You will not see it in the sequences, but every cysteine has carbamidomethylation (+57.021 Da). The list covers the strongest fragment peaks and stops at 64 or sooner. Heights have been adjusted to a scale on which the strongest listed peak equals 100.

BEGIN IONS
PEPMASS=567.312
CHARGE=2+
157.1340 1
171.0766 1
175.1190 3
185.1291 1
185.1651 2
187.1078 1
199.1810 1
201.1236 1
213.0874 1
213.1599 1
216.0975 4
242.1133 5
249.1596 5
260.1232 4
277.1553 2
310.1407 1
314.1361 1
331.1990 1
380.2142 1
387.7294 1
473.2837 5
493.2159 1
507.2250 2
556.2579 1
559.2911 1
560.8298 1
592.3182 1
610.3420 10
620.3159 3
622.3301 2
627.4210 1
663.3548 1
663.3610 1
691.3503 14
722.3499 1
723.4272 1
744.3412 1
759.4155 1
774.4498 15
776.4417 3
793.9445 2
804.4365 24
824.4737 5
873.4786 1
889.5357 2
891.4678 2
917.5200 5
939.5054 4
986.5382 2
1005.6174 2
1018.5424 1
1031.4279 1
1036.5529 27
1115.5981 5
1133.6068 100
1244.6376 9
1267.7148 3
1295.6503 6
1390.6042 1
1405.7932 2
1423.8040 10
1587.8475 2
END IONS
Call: PPDTIHGQLR
Probability: 99%
Formula: C49H80N16O15
Bonds covered: 7 of 9
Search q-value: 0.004
Neutral mass: 1132.609 Da
Cleavage: one end was not made by the enzyme
Order taken from the database: G7-L9
Annotated peaks: 175.12 = y(1) | 310.14 = b(3) | 473.28 = y(4) | 610.34 = y(5) | 723.43 = y(6) | 824.47 = y(7) | 939.51 = y(8) | 1018.54 = y(9)-H2O | 1036.55 = y(9) | 1133.61 = precursor

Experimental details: The sample derives from Arabidopsis thaliana. Sample details: strain: Col-0; material: root; treatment: biotin 150 µM, 1 h; extract: streptavidin pull-down of biotinylated proteins. Digest: trypsin. MS instrument: Q Exactive HF. Fragment peaks have been charge-reduced to 1+ wherever their charge could be determined.